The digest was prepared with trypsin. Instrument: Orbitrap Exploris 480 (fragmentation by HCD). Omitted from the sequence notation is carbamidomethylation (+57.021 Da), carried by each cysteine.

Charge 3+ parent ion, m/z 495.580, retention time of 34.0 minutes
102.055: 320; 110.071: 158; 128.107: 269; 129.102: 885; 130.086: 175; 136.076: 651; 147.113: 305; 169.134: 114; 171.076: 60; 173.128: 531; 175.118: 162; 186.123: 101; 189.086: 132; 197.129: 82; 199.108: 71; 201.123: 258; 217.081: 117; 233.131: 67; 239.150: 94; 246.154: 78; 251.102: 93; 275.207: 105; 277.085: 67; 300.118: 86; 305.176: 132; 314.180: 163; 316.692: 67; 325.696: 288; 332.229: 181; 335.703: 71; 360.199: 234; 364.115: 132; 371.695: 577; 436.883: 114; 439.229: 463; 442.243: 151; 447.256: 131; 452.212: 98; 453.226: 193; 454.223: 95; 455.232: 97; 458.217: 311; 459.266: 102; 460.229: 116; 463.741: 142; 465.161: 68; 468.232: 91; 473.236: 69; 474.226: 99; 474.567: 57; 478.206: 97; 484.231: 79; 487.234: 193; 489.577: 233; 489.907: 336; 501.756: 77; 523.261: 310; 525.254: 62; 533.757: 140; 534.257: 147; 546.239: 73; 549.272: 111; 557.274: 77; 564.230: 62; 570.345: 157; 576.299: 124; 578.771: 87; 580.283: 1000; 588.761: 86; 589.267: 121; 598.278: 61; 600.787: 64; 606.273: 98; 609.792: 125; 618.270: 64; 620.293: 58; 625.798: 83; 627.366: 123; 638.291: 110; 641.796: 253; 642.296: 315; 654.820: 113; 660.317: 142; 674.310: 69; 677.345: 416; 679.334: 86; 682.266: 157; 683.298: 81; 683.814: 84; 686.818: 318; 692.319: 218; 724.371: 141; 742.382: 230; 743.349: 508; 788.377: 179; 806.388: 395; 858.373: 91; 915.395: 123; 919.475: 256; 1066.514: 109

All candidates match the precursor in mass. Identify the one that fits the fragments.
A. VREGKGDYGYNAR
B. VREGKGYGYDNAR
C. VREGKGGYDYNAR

Candidate A.

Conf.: 0.99
Explained peaks:
y1	175.118
y2	246.154
y3	360.199
y4	523.261
y5	580.283
y6	743.349
y7	858.373
y8	915.395
b4	442.243
b6	627.366
b6^2+	314.180
b7	742.382
b7^2+	371.695
b8^2+	453.226
b11^2+	620.293
y11-H2O^2+	606.273
b2-NH3	239.150
b6-H2O^2+	305.176
b7-H2O	724.371
precursor-H2O^3+	489.577
precursor-NH3^3+	489.907
imm(E)	102.055
imm(Y)	136.076
Likely also present: VTSEM[Oxidation]IETEDGKK, 3+, precursor 494.90. Ions: y1 147.113, b2 201.123, y2 275.207, y3 332.229, y4 447.256, b5 564.230, y5 576.299, y6 677.345, y7 806.388, y8 919.475, y9 1066.514